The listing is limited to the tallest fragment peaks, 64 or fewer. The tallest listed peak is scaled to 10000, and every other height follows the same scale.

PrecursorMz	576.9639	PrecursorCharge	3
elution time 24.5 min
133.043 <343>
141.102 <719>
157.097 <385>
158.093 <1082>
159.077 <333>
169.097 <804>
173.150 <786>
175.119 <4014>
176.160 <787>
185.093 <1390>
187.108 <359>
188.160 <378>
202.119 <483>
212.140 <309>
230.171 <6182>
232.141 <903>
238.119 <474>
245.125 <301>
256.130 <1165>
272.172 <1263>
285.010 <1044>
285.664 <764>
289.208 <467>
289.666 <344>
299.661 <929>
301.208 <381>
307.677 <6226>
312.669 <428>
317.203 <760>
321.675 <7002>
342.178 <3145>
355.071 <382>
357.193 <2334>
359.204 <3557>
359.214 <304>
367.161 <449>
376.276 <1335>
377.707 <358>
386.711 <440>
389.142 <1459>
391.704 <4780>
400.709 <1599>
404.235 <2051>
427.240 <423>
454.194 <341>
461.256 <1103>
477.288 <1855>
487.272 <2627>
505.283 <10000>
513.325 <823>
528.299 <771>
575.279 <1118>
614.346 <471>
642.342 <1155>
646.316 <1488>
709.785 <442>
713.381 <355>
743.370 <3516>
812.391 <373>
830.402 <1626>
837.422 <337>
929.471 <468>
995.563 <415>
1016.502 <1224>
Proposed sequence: [TMT6plex]-SSTHASVSPASEPSR (99%)
Modifications: a TMT 6/10/11-plex tag on the N-terminus; Chemical formula: C68[13C]4H118N21[15N]O27; Calculated mass: 1727.8641 Da; Precursor error: +3.3 ppm; Share of listed intensity explained: 74%; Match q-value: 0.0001; Protein match: Zinc finger CCCH-type antiviral protein 1 (Zc3hav1, Q3UPF5); Residues: 557-571; Species: Mus musculus; Observed mass: 1727.870 Da; Order not fixed by the main ion series: S11-E12, P13-S14
Labelled peaks: PA-CO internal = 141.102, SP-CO internal = 157.097, y1-NH3 = 158.093, AS internal = 159.077, PA internal = 169.097, y1 = 175.119, SP internal = 185.093, SV internal = 187.108, tag ion = 230.171, SPA-H2O internal = 238.119, y2-NH3 = 245.125, SPA internal = 256.130, a1 = 289.208, b4-H2O++ = 312.669, b1 = 317.203, b4++ = 321.675, y3-NH3 = 342.178, b5++ = 357.193, y3 = 359.204, b6-H2O++ = 391.704, b6++ = 400.709, b2 = 404.235, a3 = 477.288, b3-H2O = 487.272, b3 = 505.283, y5 = 575.279, a4 = 614.346, b4 = 642.342, y6 = 646.316, b5 = 713.381, y7 = 743.370, y8-H2O = 812.391, y8 = 830.402, y9 = 929.471, y10 = 1016.502

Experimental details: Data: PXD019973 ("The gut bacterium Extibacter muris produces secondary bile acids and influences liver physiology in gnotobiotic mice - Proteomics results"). This one is from Mus musculus. The sample: material: liver. The proteins had been digested by trypsin. What were the spectra measured on? Q Exactive HF.